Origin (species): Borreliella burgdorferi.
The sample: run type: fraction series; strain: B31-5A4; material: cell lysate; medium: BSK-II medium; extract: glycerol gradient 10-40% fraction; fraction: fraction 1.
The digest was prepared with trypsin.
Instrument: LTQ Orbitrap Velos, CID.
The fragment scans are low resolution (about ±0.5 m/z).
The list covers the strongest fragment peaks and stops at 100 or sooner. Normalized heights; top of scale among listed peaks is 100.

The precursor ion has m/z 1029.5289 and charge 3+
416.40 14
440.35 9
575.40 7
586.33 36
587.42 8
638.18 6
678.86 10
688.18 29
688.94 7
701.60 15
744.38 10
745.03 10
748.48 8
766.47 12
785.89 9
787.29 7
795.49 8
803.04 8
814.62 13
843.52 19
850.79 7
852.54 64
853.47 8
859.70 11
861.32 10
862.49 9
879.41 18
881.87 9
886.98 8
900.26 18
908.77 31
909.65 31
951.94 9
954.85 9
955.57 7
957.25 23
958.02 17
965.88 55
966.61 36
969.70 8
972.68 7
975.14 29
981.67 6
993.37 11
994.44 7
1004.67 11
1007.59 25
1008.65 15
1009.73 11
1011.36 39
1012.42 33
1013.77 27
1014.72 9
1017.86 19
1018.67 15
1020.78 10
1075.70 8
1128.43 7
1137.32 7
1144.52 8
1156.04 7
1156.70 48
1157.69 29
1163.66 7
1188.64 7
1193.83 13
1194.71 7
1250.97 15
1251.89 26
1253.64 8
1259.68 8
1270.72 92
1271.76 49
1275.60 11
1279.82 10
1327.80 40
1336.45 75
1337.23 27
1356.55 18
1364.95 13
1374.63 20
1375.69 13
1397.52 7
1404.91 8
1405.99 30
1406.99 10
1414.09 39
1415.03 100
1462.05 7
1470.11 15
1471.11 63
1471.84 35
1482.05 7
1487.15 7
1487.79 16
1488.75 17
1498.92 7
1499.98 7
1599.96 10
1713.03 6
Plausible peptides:
1. EAVGQGDKDFDLVITDINMPNLDGIGVIK 0.99
Molecular formula: C135H220N34O46S | Precursor error: +0.2 ppm | Cleavages seen: 16 of 28 | Source protein: Uncharacterized protein BB0570 (BB0570, Q0MYS3) | Order not fixed by the main ion series: E1-F10, D11-L12, M19-N21
Assignments:
- 416.40: y4
- 586.33: y6
- 587.42: y6 M+1
- 688.18: b13^2
- 701.60: y7
- 744.38: b14^2
- 785.89: b15-18^2
- 814.62: y8
- 852.54: b16^2
- 900.26: b9 or b17-18^2
- 908.77: b17^2
- 965.88: b18^2
- 1007.59: y10-18
- 1008.65: y10-18 M+1
- 1020.78: y19^2
- 1137.32: b21^2
- 1144.52: b11-18
- 1156.70: y11
- 1157.69: y11 M+1
- 1193.83: b22^2
- 1253.64: y12-17
- 1270.72: y12
- 1271.76: y12 M+1
- 1275.60: b12
- 1279.82: b24^2
- 1336.45: b25^2
- 1364.95: b26^2
- 1374.63: b13
- 1375.69: b13 M+1
- 1414.09: b27^2
- 1471.11: b28^2
- 1487.79: b14
- 1488.75: b14 M+1
- 1498.92: y14
- 1499.98: y14 M+1
- 1599.96: y15
- 1713.03: y16